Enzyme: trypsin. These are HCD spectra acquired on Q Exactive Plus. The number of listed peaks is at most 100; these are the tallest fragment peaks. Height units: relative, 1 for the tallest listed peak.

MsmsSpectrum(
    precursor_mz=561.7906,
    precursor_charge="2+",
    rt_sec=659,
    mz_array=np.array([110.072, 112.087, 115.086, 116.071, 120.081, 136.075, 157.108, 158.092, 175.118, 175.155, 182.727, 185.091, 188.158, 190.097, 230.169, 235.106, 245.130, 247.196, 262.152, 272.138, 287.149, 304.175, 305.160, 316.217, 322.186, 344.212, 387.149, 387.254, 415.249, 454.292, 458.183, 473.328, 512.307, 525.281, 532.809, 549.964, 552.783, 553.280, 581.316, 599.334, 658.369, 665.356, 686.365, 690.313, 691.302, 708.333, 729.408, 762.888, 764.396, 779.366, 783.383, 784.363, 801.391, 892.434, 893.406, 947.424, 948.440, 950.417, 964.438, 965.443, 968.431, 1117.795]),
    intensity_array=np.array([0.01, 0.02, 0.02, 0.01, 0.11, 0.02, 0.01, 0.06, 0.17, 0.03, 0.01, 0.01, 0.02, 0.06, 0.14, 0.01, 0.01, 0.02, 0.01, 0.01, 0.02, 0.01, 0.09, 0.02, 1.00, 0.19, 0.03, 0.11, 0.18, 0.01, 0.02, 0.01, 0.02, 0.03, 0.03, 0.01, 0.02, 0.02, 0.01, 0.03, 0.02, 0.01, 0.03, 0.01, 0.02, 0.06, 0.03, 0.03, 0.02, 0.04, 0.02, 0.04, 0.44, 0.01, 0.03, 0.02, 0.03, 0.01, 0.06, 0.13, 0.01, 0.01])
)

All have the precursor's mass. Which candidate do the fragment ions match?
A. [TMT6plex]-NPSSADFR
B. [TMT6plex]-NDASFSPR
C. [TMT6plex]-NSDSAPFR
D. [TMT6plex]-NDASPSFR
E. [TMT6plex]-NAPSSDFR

Result: E, [TMT6plex]-NAPSSDFR. Matched b and y ions by option: 6 for A, 3 for B, 5 for C, 5 for D and 10 for E.

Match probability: 0.99
Peak labels:
112.087 imm. R-NH3
120.081 imm. F
157.108 y1-H2O
158.092 y1-NH3
175.118 y1
185.091 int. PS
230.169 whole tag
304.175 y2-H2O
305.160 y2-NH3
316.217 a1
322.186 y2
344.212 b1
387.149 int. PSSD
387.254 a2
415.249 b2
512.307 b3
552.783 p-H2O 2+
553.280 p-NH3 2+
599.334 b4
658.369 a5
686.365 b5
690.313 y6-H2O
691.302 y6-NH3
708.333 y6
779.366 y7
783.383 b6-H2O
784.363 b6-NH3
801.391 b6